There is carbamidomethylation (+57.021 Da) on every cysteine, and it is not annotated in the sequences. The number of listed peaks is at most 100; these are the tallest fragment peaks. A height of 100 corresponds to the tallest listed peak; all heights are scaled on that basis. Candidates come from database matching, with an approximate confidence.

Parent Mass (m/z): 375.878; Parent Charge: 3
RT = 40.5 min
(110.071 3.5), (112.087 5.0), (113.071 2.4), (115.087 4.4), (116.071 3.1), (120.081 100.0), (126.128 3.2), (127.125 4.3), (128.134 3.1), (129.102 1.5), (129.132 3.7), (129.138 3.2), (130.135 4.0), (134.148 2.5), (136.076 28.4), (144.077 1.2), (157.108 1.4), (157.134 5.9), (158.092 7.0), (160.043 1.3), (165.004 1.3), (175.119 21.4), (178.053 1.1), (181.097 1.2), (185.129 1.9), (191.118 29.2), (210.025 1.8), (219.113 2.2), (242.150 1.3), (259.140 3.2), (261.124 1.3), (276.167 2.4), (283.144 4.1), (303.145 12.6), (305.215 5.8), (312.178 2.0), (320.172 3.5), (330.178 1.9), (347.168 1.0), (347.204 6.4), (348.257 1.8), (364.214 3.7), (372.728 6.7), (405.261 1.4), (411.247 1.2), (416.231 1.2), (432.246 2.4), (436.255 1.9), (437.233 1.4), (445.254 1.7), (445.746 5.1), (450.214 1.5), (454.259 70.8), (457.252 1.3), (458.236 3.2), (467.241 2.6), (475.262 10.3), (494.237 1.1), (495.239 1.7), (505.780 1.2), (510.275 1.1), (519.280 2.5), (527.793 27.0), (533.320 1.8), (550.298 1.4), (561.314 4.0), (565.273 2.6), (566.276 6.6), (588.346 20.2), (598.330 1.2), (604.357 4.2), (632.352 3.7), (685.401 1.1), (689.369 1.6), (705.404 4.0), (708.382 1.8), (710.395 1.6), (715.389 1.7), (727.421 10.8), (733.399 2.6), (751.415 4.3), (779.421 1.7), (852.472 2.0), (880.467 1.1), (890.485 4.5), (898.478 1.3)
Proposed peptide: AFYRIQATR [high]
Mods: none | Theoretical neutral mass: 1124.6091 Da | Matched intensity: 73% | Observed mass: 1124.612 Da | Order not shown by the fragments: none
Fragment annotation: 120.081: imm(F), 454.259: y7++, 191.118: a2, 136.076: imm(Y), 527.793: y8++, 175.119: y1, 588.346: y5, 727.421: y6-NH3, 475.262: y4, 158.092: y1-NH3, 372.728: y6++, 347.204: y3, 445.746: y7-NH3++, 112.087: imm(R-NH3), 890.485: y7-NH3, 561.314: internal YRIQ, 364.214: y6-NH3++, 320.172: internal YR, 458.236: y4-NH3, 259.140: y2-NH3, 467.241: internal FYR, 519.280: y8-NH3++, 276.167: y2, 219.113: b2, 330.178: y3-NH3, 445.254: y7-H2O++, 779.421: b6, 157.108: y1-H2O, 457.252: y4-H2O, 242.150: internal IQ

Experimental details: Species in the dataset: Acyrthosiphon pisum and Mus musculus. The study introduces SDC-ACE, an enrichment method for S-palmitoylated peptides based on their co-precipitation with sodium deoxycholate under acidic conditions. It is applied to mouse brain, to six mouse tissues compared by TMTpro labelling, and to brains of diabetic db/db mice versus wild type. Sample conditions: material: tissue membrane protein fraction (pooled TMT mix of six tissues); tmt channels: kidney, heart, brain, liver, brown adipose tissue, white adipose tissue (2 replicates each), tissue mixture; extract: SDC-ACE enriched de-palmitoylated peptides; method: TMTpro labelling, high pH RP fractionation, Orbitrap Exploris 480, HCD; fraction: high pH fraction 03. The sample was digested using trypsin. The data were collected using HCD fragmentation.